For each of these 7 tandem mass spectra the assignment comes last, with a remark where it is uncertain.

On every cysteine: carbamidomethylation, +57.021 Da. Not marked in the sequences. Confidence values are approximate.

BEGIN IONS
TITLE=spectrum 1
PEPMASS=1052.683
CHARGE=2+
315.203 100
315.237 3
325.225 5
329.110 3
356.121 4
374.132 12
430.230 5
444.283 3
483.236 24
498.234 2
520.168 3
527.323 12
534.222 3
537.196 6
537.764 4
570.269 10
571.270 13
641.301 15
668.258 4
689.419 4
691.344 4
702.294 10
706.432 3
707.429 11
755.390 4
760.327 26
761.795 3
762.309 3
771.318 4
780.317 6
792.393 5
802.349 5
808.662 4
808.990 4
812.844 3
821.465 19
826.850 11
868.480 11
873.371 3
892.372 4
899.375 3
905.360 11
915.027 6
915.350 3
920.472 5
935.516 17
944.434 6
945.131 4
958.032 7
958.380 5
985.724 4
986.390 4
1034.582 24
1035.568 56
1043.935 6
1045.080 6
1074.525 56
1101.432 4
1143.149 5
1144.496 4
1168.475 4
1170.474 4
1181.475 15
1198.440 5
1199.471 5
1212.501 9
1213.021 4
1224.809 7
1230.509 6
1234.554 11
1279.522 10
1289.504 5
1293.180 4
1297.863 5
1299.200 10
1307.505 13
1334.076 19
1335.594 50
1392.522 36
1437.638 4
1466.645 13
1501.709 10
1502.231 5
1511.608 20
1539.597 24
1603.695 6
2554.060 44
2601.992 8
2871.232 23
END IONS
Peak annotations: -
Possible sequences: unassigned
Observed mass: 2103.351 Da

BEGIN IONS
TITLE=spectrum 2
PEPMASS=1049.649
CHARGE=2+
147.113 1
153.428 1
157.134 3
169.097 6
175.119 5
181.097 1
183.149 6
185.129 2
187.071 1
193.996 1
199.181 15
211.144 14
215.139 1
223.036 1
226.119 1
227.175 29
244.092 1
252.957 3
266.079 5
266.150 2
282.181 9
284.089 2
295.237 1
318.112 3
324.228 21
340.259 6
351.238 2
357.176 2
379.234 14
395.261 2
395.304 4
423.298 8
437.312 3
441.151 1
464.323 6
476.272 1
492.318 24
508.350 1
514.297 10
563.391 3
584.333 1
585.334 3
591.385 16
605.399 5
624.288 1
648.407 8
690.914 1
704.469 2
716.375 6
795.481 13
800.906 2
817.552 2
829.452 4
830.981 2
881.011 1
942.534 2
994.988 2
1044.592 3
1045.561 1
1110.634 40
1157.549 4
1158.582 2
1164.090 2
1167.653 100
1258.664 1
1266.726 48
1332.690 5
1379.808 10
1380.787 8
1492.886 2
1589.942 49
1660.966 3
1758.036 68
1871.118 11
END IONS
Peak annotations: -
Possible sequences: no reliable match
Observed mass: 2097.283 Da

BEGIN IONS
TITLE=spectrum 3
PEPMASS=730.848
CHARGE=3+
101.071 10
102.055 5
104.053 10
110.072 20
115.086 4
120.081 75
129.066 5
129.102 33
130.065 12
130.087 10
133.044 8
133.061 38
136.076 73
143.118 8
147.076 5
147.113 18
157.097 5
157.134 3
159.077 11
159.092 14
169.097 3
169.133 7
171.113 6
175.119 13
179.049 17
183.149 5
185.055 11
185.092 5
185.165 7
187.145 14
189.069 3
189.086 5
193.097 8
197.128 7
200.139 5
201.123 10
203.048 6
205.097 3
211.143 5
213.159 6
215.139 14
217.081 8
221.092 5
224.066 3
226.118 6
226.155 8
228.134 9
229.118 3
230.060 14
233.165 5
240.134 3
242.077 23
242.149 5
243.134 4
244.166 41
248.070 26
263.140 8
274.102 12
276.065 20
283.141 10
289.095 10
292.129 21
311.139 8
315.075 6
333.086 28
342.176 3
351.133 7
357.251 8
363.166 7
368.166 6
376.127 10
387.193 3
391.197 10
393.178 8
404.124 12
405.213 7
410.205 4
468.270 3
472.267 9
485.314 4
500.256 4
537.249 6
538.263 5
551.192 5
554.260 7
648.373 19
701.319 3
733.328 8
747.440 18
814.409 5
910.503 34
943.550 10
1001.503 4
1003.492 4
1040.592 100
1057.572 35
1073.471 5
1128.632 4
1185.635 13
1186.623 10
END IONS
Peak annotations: -
Possible sequences: no peptide assigned
Observed mass: 2189.522 Da

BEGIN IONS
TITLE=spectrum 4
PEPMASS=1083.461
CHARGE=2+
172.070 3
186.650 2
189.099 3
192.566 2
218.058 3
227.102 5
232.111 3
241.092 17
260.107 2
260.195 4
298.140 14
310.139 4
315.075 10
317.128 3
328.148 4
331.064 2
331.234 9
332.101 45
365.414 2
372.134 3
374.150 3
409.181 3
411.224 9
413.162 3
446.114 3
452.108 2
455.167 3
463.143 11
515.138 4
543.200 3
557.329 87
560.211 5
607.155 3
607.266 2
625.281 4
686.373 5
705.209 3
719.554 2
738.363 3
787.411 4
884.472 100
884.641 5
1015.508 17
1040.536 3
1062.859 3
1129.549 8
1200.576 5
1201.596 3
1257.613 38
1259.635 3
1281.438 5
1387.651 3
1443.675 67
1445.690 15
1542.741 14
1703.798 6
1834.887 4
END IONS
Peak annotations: -
Possible sequences: unassigned
Observed mass: 2164.907 Da

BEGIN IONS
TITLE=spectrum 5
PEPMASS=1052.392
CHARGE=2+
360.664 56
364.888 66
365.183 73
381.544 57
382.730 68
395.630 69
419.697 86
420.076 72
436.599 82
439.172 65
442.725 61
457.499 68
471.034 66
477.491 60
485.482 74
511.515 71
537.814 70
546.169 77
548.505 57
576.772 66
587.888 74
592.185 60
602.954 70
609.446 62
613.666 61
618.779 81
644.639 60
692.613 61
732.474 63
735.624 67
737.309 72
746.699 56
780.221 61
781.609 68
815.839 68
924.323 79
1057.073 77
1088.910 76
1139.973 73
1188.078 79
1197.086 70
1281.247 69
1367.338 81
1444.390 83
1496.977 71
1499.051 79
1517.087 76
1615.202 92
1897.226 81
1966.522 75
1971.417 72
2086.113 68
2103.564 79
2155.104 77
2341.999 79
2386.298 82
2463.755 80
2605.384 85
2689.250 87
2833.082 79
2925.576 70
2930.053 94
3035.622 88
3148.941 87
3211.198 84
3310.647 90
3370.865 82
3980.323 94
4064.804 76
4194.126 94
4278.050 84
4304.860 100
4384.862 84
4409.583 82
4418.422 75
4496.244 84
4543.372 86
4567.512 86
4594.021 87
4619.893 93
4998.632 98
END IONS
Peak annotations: -
Possible sequences: no reliable match
Observed mass: 2102.769 Da

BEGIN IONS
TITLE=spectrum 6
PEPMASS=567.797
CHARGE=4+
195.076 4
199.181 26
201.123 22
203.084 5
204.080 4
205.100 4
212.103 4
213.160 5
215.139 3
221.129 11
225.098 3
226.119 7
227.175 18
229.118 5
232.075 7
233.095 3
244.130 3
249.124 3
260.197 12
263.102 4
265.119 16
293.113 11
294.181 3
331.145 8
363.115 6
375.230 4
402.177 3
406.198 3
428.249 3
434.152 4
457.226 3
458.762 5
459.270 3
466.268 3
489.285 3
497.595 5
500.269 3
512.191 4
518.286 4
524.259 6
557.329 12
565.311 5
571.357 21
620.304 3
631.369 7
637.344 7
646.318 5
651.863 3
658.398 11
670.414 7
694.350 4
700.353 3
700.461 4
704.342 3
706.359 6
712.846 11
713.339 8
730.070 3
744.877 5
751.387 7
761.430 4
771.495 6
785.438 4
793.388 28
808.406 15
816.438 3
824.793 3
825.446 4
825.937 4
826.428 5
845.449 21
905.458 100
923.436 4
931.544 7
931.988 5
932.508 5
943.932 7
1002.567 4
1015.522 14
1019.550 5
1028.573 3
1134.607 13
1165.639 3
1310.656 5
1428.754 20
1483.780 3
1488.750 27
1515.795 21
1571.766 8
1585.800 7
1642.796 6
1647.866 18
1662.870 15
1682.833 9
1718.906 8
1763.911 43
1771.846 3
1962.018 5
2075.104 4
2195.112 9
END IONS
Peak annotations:
761.430 → y6
1428.754 → y12
1515.795 → y13
1662.870 → y14
1763.911 → y15
931.988 → y16^2+
293.113 → b2
406.198 → b3
706.359 → y12-17^2+
265.119 → a2
Possible sequences:
1. YELVTFSPDRDLADVMLRK - 85%
2. another sequence or form - 15%
From protein: Stimulator of interferon genes protein (v1g246111, A7SLZ2) | Position in protein: 349-367 | Observed mass: 2267.159 Da | Order not fixed by the main ion series: Y1-E2, P8-A13, D14-K19

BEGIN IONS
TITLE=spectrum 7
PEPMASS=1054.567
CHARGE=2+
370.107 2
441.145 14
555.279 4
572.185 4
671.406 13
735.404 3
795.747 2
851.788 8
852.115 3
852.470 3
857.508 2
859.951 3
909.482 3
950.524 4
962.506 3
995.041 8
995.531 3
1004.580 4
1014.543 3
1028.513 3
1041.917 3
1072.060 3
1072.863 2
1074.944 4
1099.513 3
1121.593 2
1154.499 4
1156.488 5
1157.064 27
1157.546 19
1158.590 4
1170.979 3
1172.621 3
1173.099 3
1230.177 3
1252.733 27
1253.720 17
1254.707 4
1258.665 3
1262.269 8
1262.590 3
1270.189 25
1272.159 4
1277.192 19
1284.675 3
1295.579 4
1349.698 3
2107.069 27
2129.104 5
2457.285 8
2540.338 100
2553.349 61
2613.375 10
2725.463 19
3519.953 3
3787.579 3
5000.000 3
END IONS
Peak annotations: -
Possible sequences: unassigned
Observed mass: 2107.119 Da

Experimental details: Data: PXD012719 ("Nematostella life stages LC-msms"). The sample was obtained from Nematostella vectensis. Enzyme used for proteolysis: trypsin. Measurements were performed with Q Exactive as the instrument. Fragments with a clear isotope pattern were recalculated as singly charged ions.